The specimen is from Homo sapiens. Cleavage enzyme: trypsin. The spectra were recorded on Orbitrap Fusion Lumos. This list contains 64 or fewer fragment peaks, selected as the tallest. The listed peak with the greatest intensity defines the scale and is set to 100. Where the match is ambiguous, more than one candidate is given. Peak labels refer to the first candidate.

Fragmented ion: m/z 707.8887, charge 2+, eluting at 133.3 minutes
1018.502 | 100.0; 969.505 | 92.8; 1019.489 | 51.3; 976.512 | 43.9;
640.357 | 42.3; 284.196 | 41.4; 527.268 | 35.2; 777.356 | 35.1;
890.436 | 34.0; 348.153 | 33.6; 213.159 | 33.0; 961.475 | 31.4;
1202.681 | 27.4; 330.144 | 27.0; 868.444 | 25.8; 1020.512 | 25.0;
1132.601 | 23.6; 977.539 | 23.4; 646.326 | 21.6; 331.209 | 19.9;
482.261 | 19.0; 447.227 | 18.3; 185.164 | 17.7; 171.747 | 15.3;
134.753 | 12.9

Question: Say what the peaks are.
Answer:
| m/z | ion |
|---|---|
| 1018.50 | y10 |
| 284.20 | b3 |
| 777.36 | y7 |
| 890.44 | y8 |
| 961.48 | y9 |
| 331.21 | y3 |

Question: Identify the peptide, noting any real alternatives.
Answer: LGLLGALMAEDGVR [99%]

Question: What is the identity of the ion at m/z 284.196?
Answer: Peak at m/z 284.196, assigned b3: the first 3 residues (LGL), charge 1+.

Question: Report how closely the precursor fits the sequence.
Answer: Against the calculated m/z of 707.8898, the error is -1.5 ppm.

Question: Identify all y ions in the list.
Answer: y3, y7, y8, y9 and y10.